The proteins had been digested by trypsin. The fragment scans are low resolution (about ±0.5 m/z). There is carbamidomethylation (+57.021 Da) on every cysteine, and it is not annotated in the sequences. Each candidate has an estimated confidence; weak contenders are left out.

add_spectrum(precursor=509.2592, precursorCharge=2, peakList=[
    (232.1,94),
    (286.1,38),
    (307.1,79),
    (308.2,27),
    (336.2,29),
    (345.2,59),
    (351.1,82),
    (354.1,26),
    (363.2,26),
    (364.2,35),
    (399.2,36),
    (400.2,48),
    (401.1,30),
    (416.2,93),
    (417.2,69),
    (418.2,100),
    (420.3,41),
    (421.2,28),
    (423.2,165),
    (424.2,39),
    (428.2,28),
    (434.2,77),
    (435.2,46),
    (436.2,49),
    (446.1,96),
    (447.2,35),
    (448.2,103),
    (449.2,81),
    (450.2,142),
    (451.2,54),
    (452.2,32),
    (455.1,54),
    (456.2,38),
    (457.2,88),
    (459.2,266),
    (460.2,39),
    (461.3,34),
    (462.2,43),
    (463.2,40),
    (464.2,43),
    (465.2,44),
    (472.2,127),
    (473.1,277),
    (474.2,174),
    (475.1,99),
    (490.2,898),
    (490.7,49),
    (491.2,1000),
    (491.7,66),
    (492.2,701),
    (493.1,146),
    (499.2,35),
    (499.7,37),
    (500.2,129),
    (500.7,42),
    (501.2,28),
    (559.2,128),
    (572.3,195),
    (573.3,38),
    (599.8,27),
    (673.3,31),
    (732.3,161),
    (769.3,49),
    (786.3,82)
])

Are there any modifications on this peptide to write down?
None to report.

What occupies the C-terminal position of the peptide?
R, that is, arginine.

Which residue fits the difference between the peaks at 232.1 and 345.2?
The gap comes to 113.1. The residue that fits is leucine or isoleucine (L/I), residue mass 113.1.

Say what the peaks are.
232.1 y2, 345.2 y3, 459.2 y4, 572.3 y5, 732.3 y6, 423.2 y7++, 286.1 b3, 446.1 b4, 559.2 b5, 673.3 b6, 786.3 b7, 428.2 b4-H2O, 769.3 b7-NH3, 418.2 a4, 500.2 parent-H2O++, 447.2 b4 isotope, 460.2 y4 isotope, 573.3 y5 isotope

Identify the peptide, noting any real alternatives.
* GDLCINIGR (prob. 0.99)

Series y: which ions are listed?
y2, y3, y4, y5, y6 and y7.

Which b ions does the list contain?
b3, b4, b5, b6 and b7.

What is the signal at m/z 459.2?
m/z 459.2 is y4: the last 4 residues (NIGR), charge 1+.